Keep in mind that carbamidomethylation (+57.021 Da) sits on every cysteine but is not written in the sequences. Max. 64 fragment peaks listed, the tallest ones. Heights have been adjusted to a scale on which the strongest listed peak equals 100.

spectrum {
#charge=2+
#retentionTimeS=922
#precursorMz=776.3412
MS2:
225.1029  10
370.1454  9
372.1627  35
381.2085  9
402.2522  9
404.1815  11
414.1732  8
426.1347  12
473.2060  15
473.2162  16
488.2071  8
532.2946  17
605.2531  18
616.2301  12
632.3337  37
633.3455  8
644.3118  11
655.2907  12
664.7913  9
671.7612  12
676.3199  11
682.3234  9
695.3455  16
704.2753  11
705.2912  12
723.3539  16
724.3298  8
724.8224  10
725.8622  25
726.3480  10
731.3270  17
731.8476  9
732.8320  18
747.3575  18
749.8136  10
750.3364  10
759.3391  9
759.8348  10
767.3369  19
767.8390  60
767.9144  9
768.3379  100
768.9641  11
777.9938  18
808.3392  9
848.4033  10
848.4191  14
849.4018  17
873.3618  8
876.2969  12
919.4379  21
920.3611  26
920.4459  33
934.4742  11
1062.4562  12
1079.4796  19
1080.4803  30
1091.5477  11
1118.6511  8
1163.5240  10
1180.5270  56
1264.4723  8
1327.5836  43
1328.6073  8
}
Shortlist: {"SHFTCATDTENIR": 0.99}
Molecular formula: C63H98N20O24S | Monoisotopic mass: 1550.6784 Da | Matched intensity: 49% | Backbone bonds with an ion: 10 of 12 | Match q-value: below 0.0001 | Observed mass: 1550.668 Da | Specificity: one end was not made by the enzyme | Stretches of unproven order: T9-E10, I12-R13
Interpreted peaks:
mz,ion
372.1627,b3
402.2522,y3
473.2162,b4
632.3337,y5
655.2907,y11-H2O²⁺
704.2753,b6
724.3298,y12-NH3²⁺
732.8320,y12²⁺
747.3575,y6
767.3369,precursor-H2O²⁺
767.8390,precursor-NH3²⁺
768.3379,precursor-NH3²⁺ 13C
848.4033,y7
919.4379,y8
920.3611,b8
1062.4562,y9-NH3
1079.4796,y9
1180.5270,y10
1264.4723,b11
1327.5836,y11

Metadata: The sample was prepared from Homo sapiens. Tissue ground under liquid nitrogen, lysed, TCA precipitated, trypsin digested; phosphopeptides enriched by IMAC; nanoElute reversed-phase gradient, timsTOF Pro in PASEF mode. Experimental condition: material: esophagogastric junction tissue. Enzyme used for proteolysis: trypsin.